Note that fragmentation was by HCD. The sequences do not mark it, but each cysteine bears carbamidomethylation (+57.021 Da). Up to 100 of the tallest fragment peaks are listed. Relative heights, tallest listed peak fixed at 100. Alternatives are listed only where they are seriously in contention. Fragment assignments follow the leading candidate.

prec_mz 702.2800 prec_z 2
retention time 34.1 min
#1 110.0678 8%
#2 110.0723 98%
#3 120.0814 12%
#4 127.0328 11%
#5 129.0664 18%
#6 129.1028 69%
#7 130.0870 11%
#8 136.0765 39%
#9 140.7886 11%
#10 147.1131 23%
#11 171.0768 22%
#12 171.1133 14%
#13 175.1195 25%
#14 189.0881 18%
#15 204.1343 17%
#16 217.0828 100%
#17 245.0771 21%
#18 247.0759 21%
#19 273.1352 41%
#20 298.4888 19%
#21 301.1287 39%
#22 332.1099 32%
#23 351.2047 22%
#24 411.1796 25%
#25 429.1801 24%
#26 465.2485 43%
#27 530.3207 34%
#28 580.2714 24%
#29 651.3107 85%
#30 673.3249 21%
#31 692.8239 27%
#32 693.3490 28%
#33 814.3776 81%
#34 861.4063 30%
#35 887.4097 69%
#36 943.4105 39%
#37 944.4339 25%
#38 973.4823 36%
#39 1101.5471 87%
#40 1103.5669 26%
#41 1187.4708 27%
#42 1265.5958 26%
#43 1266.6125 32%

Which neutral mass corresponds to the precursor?
The neutral mass is 1402.545 Da, from (m/z − 1.00728) × 2.

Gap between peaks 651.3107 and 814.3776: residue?
Gap: 163.0669 | Match: tyrosine (Y) | Residue mass: 163.0633

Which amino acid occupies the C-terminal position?
It is lysine (K).

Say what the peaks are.
  147.11 y1 +K
  204.13 y2 +G
  351.20 y3 +F
  465.25 y4 +N
  580.27 y5 +D
  651.31 y6 +A
  814.38 y7 +Y
  943.41 y8 +E
  1187.47 y10 +DE
  217.08 b2 +TD
  332.11 b3 +D
  129.10 y1-H2O
  130.09 y1-NH3
  189.09 a2
  120.08 imm(F)
  136.08 imm(Y)

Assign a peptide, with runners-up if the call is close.
TDDEEYADNFGK, 0.90

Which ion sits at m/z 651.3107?
m/z 651.3107, ion y6, the last 6 residues (ADNFGK), charge 1+.